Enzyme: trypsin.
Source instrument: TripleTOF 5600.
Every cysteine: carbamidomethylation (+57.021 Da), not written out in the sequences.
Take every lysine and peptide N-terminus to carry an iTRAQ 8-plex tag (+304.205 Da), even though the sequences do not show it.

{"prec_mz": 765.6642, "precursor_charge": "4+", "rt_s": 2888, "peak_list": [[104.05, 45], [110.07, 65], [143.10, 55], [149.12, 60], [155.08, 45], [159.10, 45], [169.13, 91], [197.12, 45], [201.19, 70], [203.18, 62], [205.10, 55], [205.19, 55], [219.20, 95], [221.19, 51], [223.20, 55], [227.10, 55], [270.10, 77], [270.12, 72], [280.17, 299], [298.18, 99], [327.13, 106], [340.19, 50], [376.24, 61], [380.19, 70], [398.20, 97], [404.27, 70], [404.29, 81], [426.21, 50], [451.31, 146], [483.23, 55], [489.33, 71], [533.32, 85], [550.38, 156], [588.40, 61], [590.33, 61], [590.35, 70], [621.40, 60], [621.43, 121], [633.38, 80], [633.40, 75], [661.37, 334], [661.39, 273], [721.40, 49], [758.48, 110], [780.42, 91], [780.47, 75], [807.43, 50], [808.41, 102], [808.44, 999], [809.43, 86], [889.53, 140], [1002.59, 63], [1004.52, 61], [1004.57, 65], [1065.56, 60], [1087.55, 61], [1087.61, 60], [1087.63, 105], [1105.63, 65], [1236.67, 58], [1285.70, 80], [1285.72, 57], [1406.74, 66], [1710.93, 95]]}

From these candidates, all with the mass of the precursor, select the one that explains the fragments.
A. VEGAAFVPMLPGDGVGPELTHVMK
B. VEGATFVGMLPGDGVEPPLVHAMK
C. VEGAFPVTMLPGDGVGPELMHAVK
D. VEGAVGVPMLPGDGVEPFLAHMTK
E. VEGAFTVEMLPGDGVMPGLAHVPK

Final answer: C, VEGAFPVTMLPGDGVGPELMHAVK.

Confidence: almost certain, 99%
Ion assignments: 104.05 is Imm-M, 110.07 is Imm-H, 227.10 is int. PE, 327.13 is int. PGDG, 451.31 is y1, 533.32 is b2, 550.38 is y2, 590.35 is b3, 621.43 is y3, 661.39 is b4, 721.40 is y11(2+), 758.48 is y4, 807.43 is y13(2+), 808.44 is b5, 889.53 is y5, 1002.59 is y6, 1004.57 is b7, 1087.61 is b8-H2O, 1105.63 is b8, 1236.67 is b9, 1285.72 is y9, 1710.93 is y14